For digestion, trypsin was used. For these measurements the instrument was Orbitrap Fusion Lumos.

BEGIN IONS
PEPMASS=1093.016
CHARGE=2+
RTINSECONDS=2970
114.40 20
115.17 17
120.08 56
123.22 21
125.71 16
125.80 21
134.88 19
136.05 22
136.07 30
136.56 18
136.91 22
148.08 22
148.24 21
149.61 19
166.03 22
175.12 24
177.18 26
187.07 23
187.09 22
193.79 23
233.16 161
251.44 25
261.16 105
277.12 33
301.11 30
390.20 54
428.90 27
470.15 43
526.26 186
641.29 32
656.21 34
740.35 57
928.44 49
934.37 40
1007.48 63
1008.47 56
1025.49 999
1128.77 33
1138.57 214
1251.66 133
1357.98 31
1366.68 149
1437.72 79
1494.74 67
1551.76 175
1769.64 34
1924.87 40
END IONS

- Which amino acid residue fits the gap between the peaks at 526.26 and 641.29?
  The difference is 115.03, which corresponds to aspartate (D), residue mass 115.03.

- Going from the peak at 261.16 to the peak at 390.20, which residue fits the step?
  Gap of 129.04 observed, consistent with residue mass 129.04 for glutamate (E).

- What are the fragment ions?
  m/z 175.12: y1
m/z 526.26: y4
m/z 641.29: y5
m/z 740.35: y6
m/z 928.44: y8
m/z 1025.49: y9
m/z 1138.57: y10
m/z 1251.66: y11
m/z 1366.68: y12
m/z 1437.72: y13
m/z 1494.74: y14
m/z 1551.76: y15
m/z 1924.87: y18
m/z 261.16: b2
m/z 390.20: b3
m/z 934.37: b9
m/z 1007.48: y9-H2O
m/z 1008.47: y9-NH3
m/z 233.16: a2
m/z 187.07: int. EG
m/z 301.11: int. GGAD
m/z 120.08: immonium F
m/z 136.07: immonium Y

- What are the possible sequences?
  1. FLEDEGGADLLPSTVDSYTR [99%]

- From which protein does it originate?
  Glutamate mutase epsilon subunit (glmE, A0A2A6ECZ2), residues 81 to 100.

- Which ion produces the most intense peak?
  m/z: 1025.49 | Ion: y9 | Description: the last 9 residues (PSTVDSYTR), charge 1+

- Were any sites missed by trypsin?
  There are none.